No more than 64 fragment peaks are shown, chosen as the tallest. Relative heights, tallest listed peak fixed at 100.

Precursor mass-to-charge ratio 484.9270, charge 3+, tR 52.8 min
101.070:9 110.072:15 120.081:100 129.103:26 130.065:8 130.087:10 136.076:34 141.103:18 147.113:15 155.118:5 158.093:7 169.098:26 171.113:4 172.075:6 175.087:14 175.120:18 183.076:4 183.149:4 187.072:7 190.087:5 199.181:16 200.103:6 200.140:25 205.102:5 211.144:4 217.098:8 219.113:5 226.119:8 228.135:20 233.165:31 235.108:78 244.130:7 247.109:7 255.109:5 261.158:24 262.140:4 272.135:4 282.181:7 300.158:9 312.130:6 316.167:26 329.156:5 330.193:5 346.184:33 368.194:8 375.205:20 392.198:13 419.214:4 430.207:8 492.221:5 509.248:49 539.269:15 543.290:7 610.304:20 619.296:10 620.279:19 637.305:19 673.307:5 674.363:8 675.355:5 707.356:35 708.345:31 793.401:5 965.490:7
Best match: FINIGTVAQYGNR
Certainty: 99%
Modified residues: none | Chemical formula: C65H101N19O19 | Precursor error: +4.9 ppm | Explained intensity: 48% | Bond coverage: 8 of 12
Ions assigned: 101.07 is imm(Q); 120.08 is imm(F); 136.08 is imm(Y); 158.09 is y1-NH3; 171.11 is int IG; 175.12 is y1; 200.10 is int AQ; 200.14 is int IN-CO; 228.14 is int IN; 233.17 is a2; 261.16 is b2; 272.14 is y2-NH3; 329.16 is y3-NH3; 346.18 is y3; 375.21 is b3; 492.22 is y4-NH3; 509.25 is y4; 620.28 is y5-NH3; 637.31 is y5; 708.35 is y6; 965.49 is y9
Likely co-fragmented peptide: DFPAFMNK (2+), giving 147.11 is y1; 392.20 is y3; 539.27 is y4; 610.30 is y5; 707.36 is y6

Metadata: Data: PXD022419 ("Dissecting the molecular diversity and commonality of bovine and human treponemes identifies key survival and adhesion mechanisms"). Experimental condition: material: cell pellet. Digest: trypsin. Instrument: Q Exactive.